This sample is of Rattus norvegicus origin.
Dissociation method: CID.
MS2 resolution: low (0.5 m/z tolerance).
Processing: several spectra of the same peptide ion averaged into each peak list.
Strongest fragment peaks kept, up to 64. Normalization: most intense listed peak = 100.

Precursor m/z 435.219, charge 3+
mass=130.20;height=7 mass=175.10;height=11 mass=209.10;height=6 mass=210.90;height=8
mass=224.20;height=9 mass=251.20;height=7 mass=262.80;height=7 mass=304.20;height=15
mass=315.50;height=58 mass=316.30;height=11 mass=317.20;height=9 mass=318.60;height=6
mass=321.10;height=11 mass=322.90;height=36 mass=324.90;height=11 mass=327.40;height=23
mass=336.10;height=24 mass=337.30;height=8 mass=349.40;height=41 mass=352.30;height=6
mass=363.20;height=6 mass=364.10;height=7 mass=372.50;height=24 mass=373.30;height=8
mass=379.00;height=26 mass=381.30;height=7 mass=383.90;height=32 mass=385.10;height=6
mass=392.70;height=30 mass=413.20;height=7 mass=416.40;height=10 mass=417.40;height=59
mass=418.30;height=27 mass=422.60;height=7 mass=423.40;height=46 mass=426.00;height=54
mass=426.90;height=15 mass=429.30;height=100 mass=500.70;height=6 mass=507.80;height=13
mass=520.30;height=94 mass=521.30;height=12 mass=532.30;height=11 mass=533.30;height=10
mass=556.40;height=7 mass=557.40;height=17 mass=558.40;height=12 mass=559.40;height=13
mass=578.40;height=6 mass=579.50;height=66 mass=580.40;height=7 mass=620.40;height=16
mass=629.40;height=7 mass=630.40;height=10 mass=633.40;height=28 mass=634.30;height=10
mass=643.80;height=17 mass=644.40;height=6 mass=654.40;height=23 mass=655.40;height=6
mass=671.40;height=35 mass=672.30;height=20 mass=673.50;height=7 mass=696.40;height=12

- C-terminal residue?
  Arginine [R].

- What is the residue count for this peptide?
  It contains 10 residues.

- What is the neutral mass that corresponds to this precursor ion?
  Using (m/z − 1.00728) × 3, the mass is 1302.635 Da.

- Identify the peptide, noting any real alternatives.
  1. QRQEELCLER [secure, 99%]

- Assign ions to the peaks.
  m/z 175.10: y1
m/z 304.20: y2
m/z 417.40: y3
m/z 520.30: y4
m/z 633.40: y5
m/z 413.20: b3
m/z 671.40: b5
m/z 500.70: b8²⁺
m/z 327.40: b5-H2O²⁺
m/z 383.90: b6-H2O²⁺
m/z 556.40: b9-H2O²⁺
m/z 392.70: b6²⁺ or y9³⁺
m/z 429.30: p-H2O³⁺
m/z 521.30: y4+i
m/z 634.30: y5+i
m/z 672.30: b5+i

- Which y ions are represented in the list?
  y1, y2, y3, y4 and y5.

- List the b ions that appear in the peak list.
  b3, b5 and b8.

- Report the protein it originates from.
  Retinol-binding protein 4 (Rbp4, P04916), residues 172 to 181.

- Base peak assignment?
  The m/z 429.30 peak is p-H2O³⁺, meaning the whole peptide after loss of water.